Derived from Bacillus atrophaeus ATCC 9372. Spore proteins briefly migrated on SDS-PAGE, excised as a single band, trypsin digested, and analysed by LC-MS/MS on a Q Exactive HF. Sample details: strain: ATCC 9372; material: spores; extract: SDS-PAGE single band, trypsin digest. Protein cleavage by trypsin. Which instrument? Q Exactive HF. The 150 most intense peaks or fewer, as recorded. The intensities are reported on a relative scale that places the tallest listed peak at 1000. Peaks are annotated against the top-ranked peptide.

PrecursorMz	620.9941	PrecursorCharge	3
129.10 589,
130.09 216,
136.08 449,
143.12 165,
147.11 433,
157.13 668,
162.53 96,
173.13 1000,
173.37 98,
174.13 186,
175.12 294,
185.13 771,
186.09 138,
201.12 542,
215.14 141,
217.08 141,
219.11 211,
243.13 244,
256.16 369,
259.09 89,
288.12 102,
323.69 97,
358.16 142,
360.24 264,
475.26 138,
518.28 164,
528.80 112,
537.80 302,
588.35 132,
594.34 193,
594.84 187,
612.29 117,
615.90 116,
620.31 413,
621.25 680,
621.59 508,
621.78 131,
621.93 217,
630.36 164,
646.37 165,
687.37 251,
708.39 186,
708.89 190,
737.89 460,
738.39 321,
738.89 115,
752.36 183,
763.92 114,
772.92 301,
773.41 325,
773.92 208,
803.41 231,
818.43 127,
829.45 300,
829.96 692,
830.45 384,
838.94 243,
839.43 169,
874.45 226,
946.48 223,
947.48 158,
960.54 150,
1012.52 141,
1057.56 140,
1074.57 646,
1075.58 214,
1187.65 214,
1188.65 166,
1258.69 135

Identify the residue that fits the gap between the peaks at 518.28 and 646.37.
Gap of 128.09 observed, consistent with residue mass 128.09 for lysine (K).

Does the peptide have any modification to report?
No.

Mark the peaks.
129.10: y1-H2O; 130.09: y1-NH3; 147.11: y1; 157.13: a2; 173.13: SI-CO internal; 174.13: SI-CO internal isotope; 185.13: b2; 201.12: SI internal; 215.14: EL-CO internal; 217.08: TD internal; 243.13: EL internal; 256.16: b3; 288.12: TDA internal; 323.69: y5++; 518.28: y4; 528.80: y9-H2O++; 537.80: y9++; 594.34: y10++; 594.84: y10++ isotope; 646.37: y5; 687.37: y12++; 737.89: y13++; 803.41: y14++; 838.94: y15++; 874.45: y16++; 960.54: y8; 1057.56: y9-NH3; 1074.57: y9; 1075.58: y9 isotope; 1187.65: y10; 1188.65: y10 isotope; 1258.69: y11

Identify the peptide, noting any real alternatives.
{"LAAMTDALNNSIKELEK": "almost certain"}